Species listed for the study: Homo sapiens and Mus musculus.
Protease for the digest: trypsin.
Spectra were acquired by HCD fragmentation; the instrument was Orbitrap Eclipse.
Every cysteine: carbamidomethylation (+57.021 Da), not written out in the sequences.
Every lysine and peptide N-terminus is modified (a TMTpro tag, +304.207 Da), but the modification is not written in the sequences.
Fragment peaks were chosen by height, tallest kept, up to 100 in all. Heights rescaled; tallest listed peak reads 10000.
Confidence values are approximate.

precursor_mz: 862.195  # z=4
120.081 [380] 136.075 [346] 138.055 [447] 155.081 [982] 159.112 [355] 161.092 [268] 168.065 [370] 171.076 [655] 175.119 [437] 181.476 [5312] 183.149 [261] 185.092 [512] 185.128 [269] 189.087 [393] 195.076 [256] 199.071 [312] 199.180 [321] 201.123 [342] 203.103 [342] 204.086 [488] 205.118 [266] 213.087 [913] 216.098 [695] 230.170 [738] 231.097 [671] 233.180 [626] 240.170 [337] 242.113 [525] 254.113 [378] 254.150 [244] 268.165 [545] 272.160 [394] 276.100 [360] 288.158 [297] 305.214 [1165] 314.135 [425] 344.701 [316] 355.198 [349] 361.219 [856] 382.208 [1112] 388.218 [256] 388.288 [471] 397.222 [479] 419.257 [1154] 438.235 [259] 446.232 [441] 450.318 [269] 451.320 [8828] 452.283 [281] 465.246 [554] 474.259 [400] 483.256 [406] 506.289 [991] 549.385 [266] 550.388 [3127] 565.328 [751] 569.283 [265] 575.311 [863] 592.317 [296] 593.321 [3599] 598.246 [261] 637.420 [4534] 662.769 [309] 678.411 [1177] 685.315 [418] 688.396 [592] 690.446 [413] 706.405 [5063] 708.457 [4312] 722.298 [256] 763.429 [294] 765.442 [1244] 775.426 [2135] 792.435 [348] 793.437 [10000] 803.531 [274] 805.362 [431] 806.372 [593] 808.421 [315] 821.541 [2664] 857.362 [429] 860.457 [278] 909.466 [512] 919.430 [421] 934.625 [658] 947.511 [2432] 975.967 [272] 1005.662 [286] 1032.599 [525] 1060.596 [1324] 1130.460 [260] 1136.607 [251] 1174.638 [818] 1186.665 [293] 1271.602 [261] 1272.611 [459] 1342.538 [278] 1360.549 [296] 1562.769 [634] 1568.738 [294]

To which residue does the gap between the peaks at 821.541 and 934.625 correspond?
The two peaks differ by 113.084; this matches leucine or isoleucine (L/I), residue mass 113.084.

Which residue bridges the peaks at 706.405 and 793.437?
Delta = 87.032; match: serine (S) (residue mass 87.032).

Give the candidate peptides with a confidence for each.
NSSLSPGLNTSNGDGSETETTSAILASVK
ID confidence: 90%

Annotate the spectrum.
451.320 y(1)+ +K; 550.388 y(2)+ +V; 637.420 y(3)+ +S; 708.457 y(4)+ +A; 821.541 y(5)+ +L; 934.625 y(6)+ +I; 1005.662 y(7)+ +A; 419.257 b(1)+ +N; 506.289 b(2)+ +S; 593.321 b(3)+ +S; 706.405 b(4)+ +L; 793.437 b(5)+ +S; 947.511 b(7)+ +PG; 1060.596 b(8)+ +L; 1174.638 b(9)+ +N; 690.446 y(4)-H2O+; 803.531 y(5)-H2O+; 575.311 b(3)-H2O+; 688.396 b(4)-H2O+; 775.426 b(5)-H2O+; 565.328 a(3)+; 678.411 a(4)+; 765.442 a(5)+; 1032.599 a(8)+; 155.081 int. PG; 161.092 int. TS-CO; 171.076 int. TS-H2O; 185.092 int. SP; 185.128 int. AI; 189.087 int. TS; 201.123 int. SL; 203.103 int. TT; 213.087 int. ET-H2O; 216.098 int. NT; 231.097 int. ET; 242.113 int. SPG; 254.150 int. SAI-H2O; 268.165 int. PGL; 272.160 int. SAI; 355.198 int. LSPG; 382.208 int. PGLN; 483.256 int. PGLNT; 305.214 whole tag

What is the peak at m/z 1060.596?
The peak at m/z 1060.596 is b(8)+: the first 8 residues (NSSLSPGL), charge 1+.

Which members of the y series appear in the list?
y1, y2, y3, y4, y5, y6 and y7.